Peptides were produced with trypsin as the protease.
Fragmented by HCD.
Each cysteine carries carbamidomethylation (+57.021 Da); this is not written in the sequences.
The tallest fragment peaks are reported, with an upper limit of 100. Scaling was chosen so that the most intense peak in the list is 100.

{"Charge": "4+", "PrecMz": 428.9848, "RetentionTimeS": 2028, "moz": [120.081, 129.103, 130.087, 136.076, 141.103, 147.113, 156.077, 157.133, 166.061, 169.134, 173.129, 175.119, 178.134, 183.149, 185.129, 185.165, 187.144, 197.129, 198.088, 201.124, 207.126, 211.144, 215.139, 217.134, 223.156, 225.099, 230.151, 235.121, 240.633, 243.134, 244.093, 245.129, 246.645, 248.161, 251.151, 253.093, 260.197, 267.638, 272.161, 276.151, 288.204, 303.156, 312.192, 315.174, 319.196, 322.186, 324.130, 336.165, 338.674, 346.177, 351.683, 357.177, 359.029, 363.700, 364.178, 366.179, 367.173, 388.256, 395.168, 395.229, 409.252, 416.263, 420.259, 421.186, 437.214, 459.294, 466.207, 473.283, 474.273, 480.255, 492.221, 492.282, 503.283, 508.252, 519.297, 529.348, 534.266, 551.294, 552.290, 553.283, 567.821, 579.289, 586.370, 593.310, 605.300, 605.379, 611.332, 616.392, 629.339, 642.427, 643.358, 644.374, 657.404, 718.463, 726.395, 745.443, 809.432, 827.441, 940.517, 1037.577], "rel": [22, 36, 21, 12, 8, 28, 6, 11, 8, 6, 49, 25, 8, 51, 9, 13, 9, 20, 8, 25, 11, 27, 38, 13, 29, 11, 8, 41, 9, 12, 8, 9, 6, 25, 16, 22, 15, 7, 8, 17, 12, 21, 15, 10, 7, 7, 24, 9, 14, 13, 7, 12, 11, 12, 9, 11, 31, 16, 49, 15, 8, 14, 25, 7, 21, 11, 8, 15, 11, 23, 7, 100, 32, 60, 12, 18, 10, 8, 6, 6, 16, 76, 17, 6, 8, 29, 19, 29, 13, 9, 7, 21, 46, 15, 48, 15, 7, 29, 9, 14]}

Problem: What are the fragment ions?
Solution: 120.081 = immonium F; 129.103 = y1-18; 130.087 = y1-17; 147.113 = y1; 198.088 = b4^2+; 230.151 = y2-18; 246.645 = y4^2+; 248.161 = y2; 312.192 = internal PIT; 315.174 = y5^2+; 322.186 = internal HIA; 324.130 = internal ADH; 336.165 = internal TPH; 338.674 = b7^2+; 346.177 = internal PFT; 363.700 = y6^2+; 366.179 = internal DHI; 367.173 = a4; 395.168 = b4; 395.229 = y3; 437.214 = internal ADHI; 474.273 = y4-18; 480.255 = a5; 492.282 = y4; 508.252 = b5; 519.297 = y9^2+; 551.294 = a6; 567.821 = y10^2+; 579.289 = b6; 629.339 = y5; 643.358 = internal PPITPH; 726.395 = y6; 809.432 = y7-18; 827.441 = y7; 940.517 = y8; 1037.577 = y9

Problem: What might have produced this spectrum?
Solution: AADHIAPPITPHPFTK [almost certain, 99%]